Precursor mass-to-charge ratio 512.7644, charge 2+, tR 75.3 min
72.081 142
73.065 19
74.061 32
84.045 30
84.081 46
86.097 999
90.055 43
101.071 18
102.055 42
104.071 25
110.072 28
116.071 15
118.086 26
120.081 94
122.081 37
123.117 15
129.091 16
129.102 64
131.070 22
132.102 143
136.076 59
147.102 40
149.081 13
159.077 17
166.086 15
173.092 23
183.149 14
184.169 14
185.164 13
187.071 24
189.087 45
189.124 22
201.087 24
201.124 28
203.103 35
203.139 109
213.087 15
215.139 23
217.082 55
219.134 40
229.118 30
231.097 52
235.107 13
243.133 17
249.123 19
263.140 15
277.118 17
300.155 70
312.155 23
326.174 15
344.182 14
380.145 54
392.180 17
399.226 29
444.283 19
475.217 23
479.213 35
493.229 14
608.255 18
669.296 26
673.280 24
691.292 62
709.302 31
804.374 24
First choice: SEYVETIIA
How sure: high
Modifications: none | Monoisotopic mass: 1023.5124 Da | Mass error: +1.8 ppm | From protein: 26S proteasome non-ATPase regulatory subunit 1 (PSMD1, Q99460) | Precursor neutral mass: 1023.514 Da | Order not shown by the fragments: S1-E2
Annotation:
72.081 142 Imm-V
73.065 19 ?
74.061 32 Imm-T
84.045 30 Imm-E-18
84.081 46 ?
86.097 999 Imm-L/I
90.055 43 y1
101.071 18 ?
102.055 42 Imm-E
104.071 25 ?
110.072 28 ?
116.071 15 ?
118.086 26 ?
120.081 94 ?
122.081 37 ?
123.117 15 ?
129.091 16 ?
129.102 64 ?
131.070 22 ?
132.102 143 ?
136.076 59 Imm-Y
147.102 40 ?
149.081 13 ?
159.077 17 ?
166.086 15 ?
173.092 23 ?
183.149 14 ?
184.169 14 ?
185.164 13 ?
187.071 24 ?
189.087 45 a2
189.124 22 ?
201.087 24 ?
201.124 28 internal-VE-28
203.103 35 internal-ET-28
203.139 109 y2
213.087 15 internal-ET-18
215.139 23 internal-TI
217.082 55 b2
219.134 40 ?
229.118 30 internal-VE
231.097 52 internal-ET
235.107 13 ?
243.133 17 ?
249.123 19 ?
263.140 15 internal-YV
277.118 17 ?
300.155 70 ?
312.155 23 ?
326.174 15 ?
344.182 14 internal-ETI
380.145 54 b3
392.180 17 internal-EYV
399.226 29 ?
444.283 19 ?
475.217 23 ?
479.213 35 b4
493.229 14 internal-YVET
608.255 18 b5
669.296 26 ?
673.280 24 ?
691.292 62 b6-18
709.302 31 b6
804.374 24 b7-18

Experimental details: The sample comes from Homo sapiens. Enzyme field: none; sample not digested. Measured on Q Exactive (HCD).